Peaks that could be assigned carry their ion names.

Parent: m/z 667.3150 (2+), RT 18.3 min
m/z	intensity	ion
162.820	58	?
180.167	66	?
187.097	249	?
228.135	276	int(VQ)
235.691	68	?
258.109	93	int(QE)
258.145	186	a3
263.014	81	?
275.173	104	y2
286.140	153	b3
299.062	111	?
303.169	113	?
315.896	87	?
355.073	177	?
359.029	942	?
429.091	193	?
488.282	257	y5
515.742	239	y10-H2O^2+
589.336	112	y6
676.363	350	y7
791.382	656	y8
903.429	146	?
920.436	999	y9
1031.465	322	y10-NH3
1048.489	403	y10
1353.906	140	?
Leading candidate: ADVQEDSTGGVQK, almost certain, 99%
Elemental formula: C53H88N16O24
Theoretical neutral mass: 1332.6157 Da
Explained intensity: 63%
Bond coverage: 7 of 12
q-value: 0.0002
Neutral mass: 1332.615 Da
Order not fixed by the main ion series: A1-V3, G9-V11, Q12-K13

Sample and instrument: The sample under study is from Arabidopsis thaliana. Conditions of this sample: strain: PSB-D; material: cell suspension culture. The digesting enzyme was trypsin. MS/MS acquired on Q Exactive.